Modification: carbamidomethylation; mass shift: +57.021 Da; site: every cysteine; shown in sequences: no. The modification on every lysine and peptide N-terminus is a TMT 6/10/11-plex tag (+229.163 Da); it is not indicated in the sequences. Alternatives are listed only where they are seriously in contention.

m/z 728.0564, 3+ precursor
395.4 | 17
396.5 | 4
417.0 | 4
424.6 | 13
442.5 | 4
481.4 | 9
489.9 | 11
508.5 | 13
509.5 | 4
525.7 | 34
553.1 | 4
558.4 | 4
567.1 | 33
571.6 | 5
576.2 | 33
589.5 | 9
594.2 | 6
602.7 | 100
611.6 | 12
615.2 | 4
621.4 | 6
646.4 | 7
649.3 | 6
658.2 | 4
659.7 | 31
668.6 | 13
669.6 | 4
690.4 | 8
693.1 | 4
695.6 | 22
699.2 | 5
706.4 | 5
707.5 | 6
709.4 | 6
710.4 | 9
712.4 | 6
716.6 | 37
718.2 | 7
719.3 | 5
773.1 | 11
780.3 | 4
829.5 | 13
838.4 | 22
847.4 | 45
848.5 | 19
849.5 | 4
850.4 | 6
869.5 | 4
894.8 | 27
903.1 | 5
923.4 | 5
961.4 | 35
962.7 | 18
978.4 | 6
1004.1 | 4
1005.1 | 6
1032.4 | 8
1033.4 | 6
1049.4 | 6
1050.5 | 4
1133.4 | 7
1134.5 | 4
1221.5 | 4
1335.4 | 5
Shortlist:
* VIFTCQATANPEILGYR | 99%
Formula: C95[13C]4H157N24[15N]O28S
Theoretical neutral mass: 2181.1455 Da
Mass error: +0.8 ppm
Backbone bonds with an ion: 13 of 16
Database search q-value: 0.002
Protein match: Kin of IRRE-like protein 1 (Kirrel1, Q80W68)
Position in protein: 272-288
Organism: Mus musculus
Neutral mass: 2181.147 Da
Fragment annotation: 602.7 (b9-H2O^2+ or y11^2+), 847.4 (y7), 716.6 (b11^2+), 961.4 (y8), 525.7 (b7^2+), 567.1 (b8-H2O^2+ or y10^2+), 576.2 (b8^2+), 659.7 (b10-H2O^2+), 894.8 (b14^2+), 838.4 (b13^2+), 848.5 (y7 13C), 395.4 (y3), 668.6 (b10^2+), 508.5 (y4), 424.6 (y7^2+ or b2-H2O), 611.6 (b9^2+), 489.9 (b6^2+), 589.5 (b3), 481.4 (y8^2+), 1032.4 (y9 or b7-NH3), 690.4 (b4), 621.4 (y5), 850.4 (b5), 978.4 (b6), 442.5 (b2), 396.5 (y3 13C), 509.5 (y4 13C)

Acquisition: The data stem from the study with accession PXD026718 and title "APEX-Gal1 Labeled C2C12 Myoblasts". The sample was sourced from Mus musculus. Experimental condition: strain: C2C12; material: myoblast cells; treatment: APEX-galectin-1 proximity labeling; extract: streptavidin enrichment of biotinylated proteins. Cleaved with trypsin. The instrument was Orbitrap Fusion, and the fragmentation method was CID. Expect fragment mass errors of up to 0.5 m/z.